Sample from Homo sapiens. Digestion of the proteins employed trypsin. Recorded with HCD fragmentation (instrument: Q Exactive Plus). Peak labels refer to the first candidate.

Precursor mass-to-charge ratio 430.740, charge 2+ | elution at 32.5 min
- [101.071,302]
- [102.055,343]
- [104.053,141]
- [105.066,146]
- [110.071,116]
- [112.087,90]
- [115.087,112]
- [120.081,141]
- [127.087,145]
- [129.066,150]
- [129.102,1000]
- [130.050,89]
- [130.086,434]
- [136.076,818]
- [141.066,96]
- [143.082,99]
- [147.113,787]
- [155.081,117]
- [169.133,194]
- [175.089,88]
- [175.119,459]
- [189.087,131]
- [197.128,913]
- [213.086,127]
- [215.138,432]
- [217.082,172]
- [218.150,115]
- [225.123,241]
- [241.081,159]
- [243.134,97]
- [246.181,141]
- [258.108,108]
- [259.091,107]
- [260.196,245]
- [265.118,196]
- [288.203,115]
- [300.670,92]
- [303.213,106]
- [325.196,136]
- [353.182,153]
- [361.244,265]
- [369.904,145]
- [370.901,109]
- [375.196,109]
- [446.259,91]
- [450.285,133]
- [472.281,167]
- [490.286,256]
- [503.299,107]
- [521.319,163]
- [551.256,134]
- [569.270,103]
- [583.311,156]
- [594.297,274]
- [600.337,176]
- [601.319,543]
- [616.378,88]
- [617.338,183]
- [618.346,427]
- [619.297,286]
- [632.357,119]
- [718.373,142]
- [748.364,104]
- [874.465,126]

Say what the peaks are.
147.11 -> y1+ | 260.20 -> y2+ | 361.24 -> y3+ | 490.29 -> y4+ | 618.35 -> y5+ | 243.13 -> b2+ | 129.10 -> y1-H2O+ | 130.09 -> y1-NH3+ | 472.28 -> y4-H2O+ | 600.34 -> y5-H2O+ | 601.32 -> y5-NH3+ | 300.67 -> y5-H2O++ | 225.12 -> b2-H2O+ | 353.18 -> b3-H2O+ | 102.06 -> a1+ | 215.14 -> a2+ | 101.07 -> Q immonium

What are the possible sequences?
ELQETLK (prob. 0.98)

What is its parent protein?
FAST kinase domain-containing protein 4 (TBRG4, Q969Z0), residues 495 to 501.

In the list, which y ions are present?
y1, y2, y3, y4 and y5.

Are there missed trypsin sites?
There are none.

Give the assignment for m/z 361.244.
At m/z 361.244: y3+, corresponding to the last 3 residues (TLK), charge 1+.